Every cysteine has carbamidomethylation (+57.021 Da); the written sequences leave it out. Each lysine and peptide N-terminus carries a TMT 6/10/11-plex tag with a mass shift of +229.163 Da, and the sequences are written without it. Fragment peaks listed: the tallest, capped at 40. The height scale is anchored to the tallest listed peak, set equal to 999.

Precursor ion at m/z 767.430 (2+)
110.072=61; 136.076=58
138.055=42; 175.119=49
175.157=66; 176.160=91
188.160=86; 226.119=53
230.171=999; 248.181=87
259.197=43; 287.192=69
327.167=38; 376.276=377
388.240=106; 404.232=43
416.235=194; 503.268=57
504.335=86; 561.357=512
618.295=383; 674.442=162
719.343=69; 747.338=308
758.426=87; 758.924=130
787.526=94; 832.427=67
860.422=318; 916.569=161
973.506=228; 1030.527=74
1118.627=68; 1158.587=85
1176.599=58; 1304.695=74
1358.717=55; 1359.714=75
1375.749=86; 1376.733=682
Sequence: GESDELIGQK - 99%
Molecular formula: C60[13C]8H114N14[15N]2O23
Calculated monoisotopic mass: 1532.8452 Da
Explained intensity: 73%
From protein: Triosephosphate isomerase (TPI1, A0A669F593)
Residues: 103-112
Neutral mass: 1532.845 Da
Residues the ladder does not order: none
Peaks accounted for: 230.17: cleaved tag | 561.36: y3 | 618.30: b4 | 376.28: y1 | 860.42: b6 | 747.34: b5 | 973.51: b7 | 416.24: b2 | 674.44: y4 | 916.57: y6 | 758.92: prec-NH3²⁺ | 388.24: a2 | 787.53: y5 | 758.43: prec-H2O²⁺ | 504.34: y2 | 1158.59: b9 | 1030.53: b8 | 287.19: b1 | 719.34: a5 | 1118.63: y8 | 832.43: a6 | 503.27: b3 | 259.20: a1

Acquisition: Material from Oreochromis niloticus niloticus was analysed. Sample conditions: fraction: 5. Cleavage enzyme: trypsin. Acquisition details: instrument Q Exactive, fragmentation HCD.